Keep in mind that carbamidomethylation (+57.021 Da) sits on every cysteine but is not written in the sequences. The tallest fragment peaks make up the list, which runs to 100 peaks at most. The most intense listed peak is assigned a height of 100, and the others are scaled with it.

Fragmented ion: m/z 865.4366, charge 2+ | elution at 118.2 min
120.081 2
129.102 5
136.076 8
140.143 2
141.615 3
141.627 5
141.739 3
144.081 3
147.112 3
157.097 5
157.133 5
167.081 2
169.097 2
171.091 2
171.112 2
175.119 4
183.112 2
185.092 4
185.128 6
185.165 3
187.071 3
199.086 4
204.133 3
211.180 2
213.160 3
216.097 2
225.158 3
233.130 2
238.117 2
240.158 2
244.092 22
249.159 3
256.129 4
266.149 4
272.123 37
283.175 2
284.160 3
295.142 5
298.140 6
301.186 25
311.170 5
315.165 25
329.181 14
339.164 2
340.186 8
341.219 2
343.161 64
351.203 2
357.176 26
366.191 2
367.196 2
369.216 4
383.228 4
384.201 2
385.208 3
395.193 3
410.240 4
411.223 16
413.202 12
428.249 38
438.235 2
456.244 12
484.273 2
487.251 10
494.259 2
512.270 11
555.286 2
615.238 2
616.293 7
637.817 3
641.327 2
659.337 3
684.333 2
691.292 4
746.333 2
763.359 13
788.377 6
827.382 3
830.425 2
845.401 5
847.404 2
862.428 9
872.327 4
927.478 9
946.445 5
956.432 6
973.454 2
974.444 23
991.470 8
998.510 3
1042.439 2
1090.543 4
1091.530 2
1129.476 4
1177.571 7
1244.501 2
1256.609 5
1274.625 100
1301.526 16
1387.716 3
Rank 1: VGDAIPSVEVFEGEPGK
Posterior probability: 99%
Calculated monoisotopic mass: 1728.8570 Da
Error: +0.9 ppm
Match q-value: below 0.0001
Protein's organism: Mus musculus
Precursor neutral mass: 1728.859 Da
Fragment assignments:
* 120.081 = imm(F)
* 129.102 = a2
* 147.112 = y1
* 157.097 = b2
* 157.133 = internal-AI-CO
* 167.081 = internal-PS-H2O
* 185.092 = internal-PS
* 185.128 = internal-AI
* 187.071 = internal-DA
* 204.133 = y2
* 244.092 = internal-GDA
* 272.123 = b3
* 283.175 = y3-H2O
* 284.160 = y3-NH3
* 301.186 = y3
* 315.165 = a4
* 343.161 = b4
* 357.176 = internal-GDAI
* 413.202 = y4-NH3
* 428.249 = a5
* 438.235 = b5-H2O
* 456.244 = b5
* 487.251 = y5
* 512.270 = internal-PSVEV
* 616.293 = y6
* 637.817 = y12^2
* 659.337 = internal-PSVEVF
* 746.333 = y7-NH3
* 763.359 = y7
* 845.401 = y8-NH3
* 862.428 = y8
* 973.454 = y9-H2O
* 974.444 = y9-NH3
* 991.470 = y9
* 1090.543 = y10
* 1177.571 = y11
* 1256.609 = y12-H2O
* 1274.625 = y12
* 1387.716 = y13

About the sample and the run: The sample was taken from Mus musculus. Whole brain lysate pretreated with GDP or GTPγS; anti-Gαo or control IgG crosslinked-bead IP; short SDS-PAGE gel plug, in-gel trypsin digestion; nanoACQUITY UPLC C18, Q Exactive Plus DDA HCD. Recorded for this sample: material: whole brain lysate immunoprecipitate; treatment: anti-Gαo IP, GDP; dose: 100 µM nucleotide; extract: gel plug in-gel tryptic digest. Proteolysis: trypsin. Fragmentation by HCD; spectra measured on Q Exactive Plus.